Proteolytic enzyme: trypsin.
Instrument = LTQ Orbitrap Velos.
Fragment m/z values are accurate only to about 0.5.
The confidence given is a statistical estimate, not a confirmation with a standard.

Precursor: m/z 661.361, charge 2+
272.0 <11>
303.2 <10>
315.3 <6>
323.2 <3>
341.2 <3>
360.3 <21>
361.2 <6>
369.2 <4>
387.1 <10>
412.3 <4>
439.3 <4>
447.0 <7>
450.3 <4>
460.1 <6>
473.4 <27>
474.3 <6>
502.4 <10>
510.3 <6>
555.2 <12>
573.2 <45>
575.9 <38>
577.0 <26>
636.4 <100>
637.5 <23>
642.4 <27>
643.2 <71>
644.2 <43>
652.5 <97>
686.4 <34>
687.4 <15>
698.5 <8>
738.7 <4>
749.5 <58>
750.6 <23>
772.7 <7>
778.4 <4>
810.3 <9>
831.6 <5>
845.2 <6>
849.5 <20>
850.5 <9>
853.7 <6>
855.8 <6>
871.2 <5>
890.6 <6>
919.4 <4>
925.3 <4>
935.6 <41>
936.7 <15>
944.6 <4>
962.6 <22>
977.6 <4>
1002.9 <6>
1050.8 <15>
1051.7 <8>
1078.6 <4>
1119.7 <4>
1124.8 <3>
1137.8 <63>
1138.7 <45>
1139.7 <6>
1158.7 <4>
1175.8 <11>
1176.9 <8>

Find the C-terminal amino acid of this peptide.
It is lysine (K).

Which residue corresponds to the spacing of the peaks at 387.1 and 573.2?
The spacing of 186.1 matches tryptophan (W), whose residue mass is 186.1.

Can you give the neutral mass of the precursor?
1320.707 Da, where the mass equals 2 times (m/z − 1.00728).

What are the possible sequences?
ALSDWIYLGGVK
P(correct): 0.99
Not ruled out: n/a

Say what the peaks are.
303.2,y(3)
360.3,y(4)
361.2,y(4)+i
369.2,b(4)-H2O
387.1,b(4)
473.4,y(5)
474.3,y(5)+i
555.2,b(5)-H2O
573.2,b(5)
636.4,y(6)
637.5,y(6)+i
652.5,precursor-H2O^2
686.4,b(6)
687.4,b(6)+i
749.5,y(7)
750.6,y(7)+i
831.6,b(7)-H2O
849.5,b(7)
850.5,b(7)+i
935.6,y(8)
936.7,y(8)+i
944.6,b(8)-H2O
962.6,b(8)
1050.8,y(9)
1051.7,y(9)+i
1119.7,y(10)-H2O
1137.8,y(10)
1138.7,y(10)+i
1175.8,b(11)
1176.9,b(11)+i

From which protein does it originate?
Amidohydrolase 3 domain-containing protein (POPTR_003G196300, A0A2K2B9Q5, Populus trichocarpa), residues 319 to 330; the same sequence is also encoded elsewhere (other genes: 3).

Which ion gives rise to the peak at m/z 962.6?
At m/z 962.6: b(8), corresponding to the first 8 residues (ALSDWIYL), charge 1+.

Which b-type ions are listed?
b4, b5, b6, b7, b8 and b11.

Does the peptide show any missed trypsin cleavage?
There are none.